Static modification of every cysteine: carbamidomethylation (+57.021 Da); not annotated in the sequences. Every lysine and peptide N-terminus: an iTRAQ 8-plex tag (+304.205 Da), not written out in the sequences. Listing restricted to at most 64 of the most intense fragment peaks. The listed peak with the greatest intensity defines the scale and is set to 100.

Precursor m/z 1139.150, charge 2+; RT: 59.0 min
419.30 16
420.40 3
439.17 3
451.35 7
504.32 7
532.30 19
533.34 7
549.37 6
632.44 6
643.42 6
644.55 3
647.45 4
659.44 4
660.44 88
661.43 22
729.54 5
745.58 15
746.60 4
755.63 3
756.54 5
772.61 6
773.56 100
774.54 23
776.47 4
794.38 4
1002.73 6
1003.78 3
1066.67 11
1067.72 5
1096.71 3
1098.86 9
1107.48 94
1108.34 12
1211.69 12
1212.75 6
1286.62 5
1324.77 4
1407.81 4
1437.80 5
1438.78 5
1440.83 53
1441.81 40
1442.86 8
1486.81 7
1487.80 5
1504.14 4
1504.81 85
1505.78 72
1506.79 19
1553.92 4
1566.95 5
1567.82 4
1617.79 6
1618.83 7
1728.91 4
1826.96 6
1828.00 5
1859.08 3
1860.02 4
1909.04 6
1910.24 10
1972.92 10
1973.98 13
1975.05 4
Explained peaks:
y_1+ 451.35
y_6+ 1066.67
y_9+ 1407.81
y_10+ 1504.81
y_11+ 1617.79
y_13+ 1859.08
b_1+ 419.30
b_2+ 532.30
b_3+ 660.44
b_4+ 773.56
b_7+ 1096.71
b_8+ 1211.69
b_9+ 1324.77
b_10+ 1437.80
b_11+ 1566.95
b_13+ 1826.96
y_10-H2O+ 1486.81
y_12-NH3+ 1728.91
b_3-NH3+ 643.42
b_4-H2O+ 755.63
b_4-NH3+ 756.54
a_2+ 504.32
a_3+ 632.44
a_4+ 745.58
b_1+ 13C 420.40
b_2+ 13C 533.34
b_3-NH3+ 13C 644.55
b_3+ 13C 661.43
b_4+ 13C 774.54
y_6+ 13C 1067.72
b_8+ 13C 1212.75
b_10+ 13C 1438.78
y_10+ 13C 1505.78
b_11+ 13C 1567.82
y_11+ 13C 1618.83
b_13+ 13C 1828.00
y_13+ 13C 1860.02
Ranking:
  NLQIPPEDLIEM[Oxidation]LK [0.99]
PTMs: oxidation on M12
Share of listed intensity explained: 63%
Backbone bonds with an ion: 11 of 13
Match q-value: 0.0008
Stretches of unproven order: P6-E7, M12-L13

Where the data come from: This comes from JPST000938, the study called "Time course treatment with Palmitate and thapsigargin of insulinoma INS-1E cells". Source species: Rattus rattus. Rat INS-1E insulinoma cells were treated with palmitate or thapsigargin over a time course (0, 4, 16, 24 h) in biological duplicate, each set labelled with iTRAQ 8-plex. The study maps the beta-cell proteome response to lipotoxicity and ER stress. Sample conditions: material: INS-1E insulinoma cells; strain: INS-1E. Protein cleavage by trypsin. Setup: LTQ Orbitrap Velos, CID. Fragment masses are of low resolution, good to about 0.5 m/z.